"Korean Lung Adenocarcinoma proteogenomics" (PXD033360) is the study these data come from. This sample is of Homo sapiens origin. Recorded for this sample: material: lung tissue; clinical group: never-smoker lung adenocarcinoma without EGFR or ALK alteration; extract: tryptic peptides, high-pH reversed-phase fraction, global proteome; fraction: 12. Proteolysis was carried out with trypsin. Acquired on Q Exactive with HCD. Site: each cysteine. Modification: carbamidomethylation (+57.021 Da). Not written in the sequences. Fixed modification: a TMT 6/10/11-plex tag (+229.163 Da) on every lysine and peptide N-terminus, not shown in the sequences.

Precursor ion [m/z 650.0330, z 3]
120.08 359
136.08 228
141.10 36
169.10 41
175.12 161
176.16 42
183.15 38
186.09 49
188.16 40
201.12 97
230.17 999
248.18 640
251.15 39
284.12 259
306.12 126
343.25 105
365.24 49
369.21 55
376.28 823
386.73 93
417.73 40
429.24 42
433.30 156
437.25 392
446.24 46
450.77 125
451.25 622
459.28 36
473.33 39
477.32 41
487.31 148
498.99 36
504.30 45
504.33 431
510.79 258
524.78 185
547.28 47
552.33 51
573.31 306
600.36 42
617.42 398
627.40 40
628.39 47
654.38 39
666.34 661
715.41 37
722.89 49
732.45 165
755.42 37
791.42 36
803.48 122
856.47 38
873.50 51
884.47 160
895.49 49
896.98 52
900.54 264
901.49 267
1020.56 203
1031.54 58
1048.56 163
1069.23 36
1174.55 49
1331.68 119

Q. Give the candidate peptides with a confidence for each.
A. DRGLTEFPADLQK, 99%

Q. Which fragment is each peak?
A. cleaved tag = 230.17, y1 = 376.28, b10²⁺ = 666.34, b6²⁺ = 451.25, y2 = 504.33, y3 = 617.42, imm F = 120.08, b8²⁺ = 573.31, b6 = 901.49, y6 = 900.54, int. PAD = 284.12, a7 = 1020.56, b7²⁺ = 524.78, y4 = 732.45, b7 = 1048.56, b6-NH3 = 884.47, y2-NH3 = 487.31, y6²⁺ = 450.77, y5 = 803.48, b10 = 1331.68, b5²⁺ = 386.73, b7-NH3 = 1031.54, a6 = 873.50, b11²⁺ = 722.89, int. PA = 169.10, b2²⁺ = 251.15, b4-NH3 = 654.38, b5-NH3 = 755.42, y4-NH3 = 715.41, int. PA-CO = 141.10

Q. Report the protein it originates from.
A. Leucine-rich repeat-containing protein 57 (LRRC57, Q8N9N7), residues 23 to 35.

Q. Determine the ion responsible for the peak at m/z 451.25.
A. Identity of m/z 451.25: b6²⁺ - the first 6 residues (DRGLTE), charge 2+.